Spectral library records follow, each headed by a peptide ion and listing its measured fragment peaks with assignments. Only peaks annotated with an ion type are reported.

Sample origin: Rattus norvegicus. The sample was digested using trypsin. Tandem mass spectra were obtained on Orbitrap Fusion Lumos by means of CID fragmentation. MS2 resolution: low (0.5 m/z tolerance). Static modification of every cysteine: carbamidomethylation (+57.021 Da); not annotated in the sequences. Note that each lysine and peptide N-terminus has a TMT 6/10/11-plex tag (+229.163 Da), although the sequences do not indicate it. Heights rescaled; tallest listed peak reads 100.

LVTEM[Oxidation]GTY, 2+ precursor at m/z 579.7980
182.16  2.1% "y1"
442.26  2.9% "b2"
570.74  100.0% "parent-H2O++"
672.38  3.7% "b4"
717.20  2.5% "y6"
819.45  4.2% "b5"
876.48  2.3% "b6"
977.52  11.2% "b7"
How sure: 99%

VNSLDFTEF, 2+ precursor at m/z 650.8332
277.14  14.9% "y2-H2O"
295.12  13.2% "y2"
396.16  14.4% "y3"
543.23  11.8% "y4"
641.86  100.0% "parent-H2O++"
643.38  21.0% "b4"
758.37  32.9% "b5"
905.50  77.8% "b6"
1006.53  57.3% "b7"
1135.62  31.1% "b8"
How sure: 99%

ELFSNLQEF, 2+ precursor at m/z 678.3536
277.18  23.1% "y2-H2O"
405.18  14.1% "y3-H2O"
423.16  14.3% "y3"
619.44  26.4% "b3"
632.27  14.2% "y5-H2O"
650.26  25.3% "y5"
669.42  79.8% "parent-H2O++"
820.49  21.2% "b5"
933.55  71.9% "b6"
1061.61  100.0% "b7"
How sure: 99%